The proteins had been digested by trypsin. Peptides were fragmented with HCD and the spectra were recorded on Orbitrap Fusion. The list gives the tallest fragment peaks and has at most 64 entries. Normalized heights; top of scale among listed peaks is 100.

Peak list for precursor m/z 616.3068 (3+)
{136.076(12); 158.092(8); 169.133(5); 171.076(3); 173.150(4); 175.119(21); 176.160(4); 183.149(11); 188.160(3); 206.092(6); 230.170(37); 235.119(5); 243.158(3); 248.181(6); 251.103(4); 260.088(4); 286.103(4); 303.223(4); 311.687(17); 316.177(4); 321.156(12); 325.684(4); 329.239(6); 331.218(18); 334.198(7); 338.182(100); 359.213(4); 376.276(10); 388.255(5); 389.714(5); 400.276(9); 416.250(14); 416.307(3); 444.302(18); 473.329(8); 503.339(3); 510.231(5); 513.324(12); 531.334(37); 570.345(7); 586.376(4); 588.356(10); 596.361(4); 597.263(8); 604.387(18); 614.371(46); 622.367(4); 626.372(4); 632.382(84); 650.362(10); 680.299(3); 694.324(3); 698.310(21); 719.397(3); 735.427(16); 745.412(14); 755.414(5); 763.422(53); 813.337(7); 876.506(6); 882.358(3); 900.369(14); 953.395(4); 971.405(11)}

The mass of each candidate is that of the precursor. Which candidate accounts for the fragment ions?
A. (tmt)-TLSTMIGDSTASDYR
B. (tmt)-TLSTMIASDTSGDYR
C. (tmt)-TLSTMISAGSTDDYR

B. A count of matched b and y ions gives 9 for A, 14 for B and 10 for C.

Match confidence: firm, 99%
Peak labels: Imm-Y (136.08) | y1-NH3+ (158.09) | y1+ (175.12) | tag ion (230.17) | internal-SGD (260.09) | a1+ (303.22) | y2-NH3+ (321.16) | b1+ (331.22) | y2+ (338.18) | a2+ (416.31) | b2+ (444.30) | a3+ (503.34) | y4+ (510.23) | b3-H2O+ (513.32) | b3+ (531.33) | y5+ (597.26) | a4+ (604.39) | b4-H2O+ (614.37) | b4+ (632.38) | y6-H2O+ (680.30) | y6+ (698.31) | a5+ (735.43) | b5-H2O+ (745.41) | b5+ (763.42) | y7+ (813.34) | b6+ (876.51) | y8-H2O+ (882.36) | y8+ (900.37) | y9-H2O+ (953.40) | y9+ (971.41)